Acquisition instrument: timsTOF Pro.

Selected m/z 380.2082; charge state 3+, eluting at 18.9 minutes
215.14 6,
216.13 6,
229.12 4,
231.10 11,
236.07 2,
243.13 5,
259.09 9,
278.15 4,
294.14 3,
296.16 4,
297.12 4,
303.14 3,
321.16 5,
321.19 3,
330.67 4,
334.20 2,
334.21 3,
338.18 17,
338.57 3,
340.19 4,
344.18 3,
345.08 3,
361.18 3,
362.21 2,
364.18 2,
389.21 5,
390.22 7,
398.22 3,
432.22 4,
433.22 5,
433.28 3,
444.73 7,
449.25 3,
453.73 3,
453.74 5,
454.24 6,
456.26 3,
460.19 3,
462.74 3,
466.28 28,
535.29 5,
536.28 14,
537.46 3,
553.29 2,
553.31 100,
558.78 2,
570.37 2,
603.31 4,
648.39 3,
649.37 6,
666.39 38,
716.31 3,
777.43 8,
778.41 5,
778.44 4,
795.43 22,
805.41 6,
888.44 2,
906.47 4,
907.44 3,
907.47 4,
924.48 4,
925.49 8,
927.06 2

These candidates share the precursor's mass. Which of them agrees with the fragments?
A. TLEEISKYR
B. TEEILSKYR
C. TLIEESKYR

A, which is TLEEISKYR. The number of matched b and y ions is 10 for A, 5 for B and 6 for C.

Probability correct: 99%
Assignments:
553.31  y4
666.39  y5
466.28  y3
795.43  y6
338.18  y2
536.28  y4-17
231.10  int. EE-28
259.09  int. EE
777.43  y6-18
215.14  b2
216.13  int. SK
649.37  y5-17
389.21  y6-18^2+
778.41  y6-17
321.16  y2-17
453.74  y7-18^2+
535.29  y4-18
924.48  y7
907.47  y7-18 isotope
906.47  y7-18
907.44  y7-17
449.25  y3-17
344.18  b3
398.22  y6^2+
462.74  y7^2+